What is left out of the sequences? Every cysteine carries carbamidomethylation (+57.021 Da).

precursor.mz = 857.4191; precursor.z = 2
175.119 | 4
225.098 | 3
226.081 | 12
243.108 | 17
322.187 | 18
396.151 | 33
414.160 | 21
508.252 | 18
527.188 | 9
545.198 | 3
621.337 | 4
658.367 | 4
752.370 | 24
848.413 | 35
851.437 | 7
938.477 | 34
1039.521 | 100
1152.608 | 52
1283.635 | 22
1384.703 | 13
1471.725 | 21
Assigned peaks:
y1 175.119
y2 322.187
y4 508.252
y5 621.337
y6 752.370
y7 851.437
y8 938.477
y9 1039.521
y10 1152.608
y11 1283.635
y12 1384.703
y13 1471.725
b2 243.108
b2-H2O 225.098
b2-NH3 226.081
b4-NH3 414.160
b5-NH3 545.198
p-H2O^2 848.413
Sequences that fit: {"QNSTMITSVMLGEFR": "50%", "QNSTMLTSVMLGEFR": "50%"}
These differ only by I and L, which have the same mass.

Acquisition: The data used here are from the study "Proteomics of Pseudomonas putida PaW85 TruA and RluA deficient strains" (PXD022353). Organism(s): Pseudomonas putida KT2440. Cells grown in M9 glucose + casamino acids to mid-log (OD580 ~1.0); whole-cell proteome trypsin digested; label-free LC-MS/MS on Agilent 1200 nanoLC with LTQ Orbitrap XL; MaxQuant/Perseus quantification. The digesting enzyme was trypsin. The measurements were made on LTQ Orbitrap XL.